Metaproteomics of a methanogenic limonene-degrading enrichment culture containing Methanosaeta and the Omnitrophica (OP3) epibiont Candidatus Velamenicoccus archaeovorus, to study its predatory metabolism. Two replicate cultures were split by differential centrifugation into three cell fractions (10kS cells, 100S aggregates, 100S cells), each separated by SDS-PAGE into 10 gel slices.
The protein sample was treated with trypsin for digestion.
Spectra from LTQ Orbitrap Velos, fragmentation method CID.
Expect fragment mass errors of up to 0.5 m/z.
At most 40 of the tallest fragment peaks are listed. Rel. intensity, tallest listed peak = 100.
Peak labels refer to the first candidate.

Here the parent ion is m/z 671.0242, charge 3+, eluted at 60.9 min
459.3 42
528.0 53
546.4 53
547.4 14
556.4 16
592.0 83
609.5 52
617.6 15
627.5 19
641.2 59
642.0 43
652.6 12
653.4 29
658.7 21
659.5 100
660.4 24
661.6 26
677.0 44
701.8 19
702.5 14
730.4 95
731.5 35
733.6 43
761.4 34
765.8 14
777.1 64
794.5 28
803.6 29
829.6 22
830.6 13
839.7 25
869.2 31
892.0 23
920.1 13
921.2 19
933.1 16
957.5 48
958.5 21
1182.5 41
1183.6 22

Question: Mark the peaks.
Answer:
y4	459.3
y5 +S	546.4
y6 +I	659.5
y7 +A	730.4
y8 +V	829.6
y14++	701.8
y15++ +Q	765.8
y16++ +F	839.7
y17++ +Y	921.2
b7	794.5
b10++ +YPG	556.4
b11 +A	1182.5
b11++	592.0
b12++ +V	641.2
b13++ +A	677.0
b14++ +I	733.6
b15++ +S	777.1
b17++ +AL	869.2
b18++ +Q	933.1
b16-H2O++	803.6
y11++ or b9++	528.0
y12++ or b5	609.5
b8 or y10	957.5
y5 iso1	547.4
y6 iso1	660.4
y7 iso1	731.5
y8 iso1	830.6
b11 iso1	1183.6

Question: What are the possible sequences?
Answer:
1) AVYFQGQYPGAVAISALQK (0.99)

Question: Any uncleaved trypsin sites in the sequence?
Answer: Missed sites: 0.